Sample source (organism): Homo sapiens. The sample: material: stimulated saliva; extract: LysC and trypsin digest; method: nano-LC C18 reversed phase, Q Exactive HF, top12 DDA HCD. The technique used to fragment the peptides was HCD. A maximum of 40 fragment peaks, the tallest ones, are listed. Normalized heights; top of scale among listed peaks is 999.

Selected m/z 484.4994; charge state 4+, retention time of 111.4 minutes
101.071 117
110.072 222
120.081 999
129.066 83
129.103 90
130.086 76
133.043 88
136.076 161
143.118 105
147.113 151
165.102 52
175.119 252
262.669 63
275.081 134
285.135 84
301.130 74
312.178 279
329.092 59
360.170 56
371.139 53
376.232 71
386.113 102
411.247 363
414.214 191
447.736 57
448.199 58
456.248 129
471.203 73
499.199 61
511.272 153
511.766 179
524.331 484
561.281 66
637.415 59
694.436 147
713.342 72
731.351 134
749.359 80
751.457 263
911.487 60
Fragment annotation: y1 = 175.119 | y2 = 312.178 | y3 = 411.247 | y4 = 524.331 | y4^2+ = 262.669 | y5 = 637.415 | y6 = 694.436 | y7 = 751.457 | y7^2+ = 376.232 | y8 = 911.487 | y8^2+ = 456.248 | b3 = 414.214 | b4 = 561.281 | b6 = 749.359 | y8-17^2+ = 447.736 | y9-17^2+ = 511.766 | b6-18 = 731.351 | internal-C(cam)GG = 275.081 | internal-HF = 285.135 | internal-YH = 301.130 | internal-YHF = 448.199 | Q immonium = 101.071 | H immonium = 110.072 | F immonium = 120.081 | C(cam) immonium = 133.043 | Y immonium = 136.076
Best hit: LYHFSTFQC(cam)GGILVHR, confident
Modifications: carbamidomethylation on C9
Chemical formula: C89H131N25O22S
Theoretical neutral mass: 1933.9621 Da
Precursor mass error: +3.3 ppm
Intensity explained: 80%
Backbone bonds with an ion: 11 of 15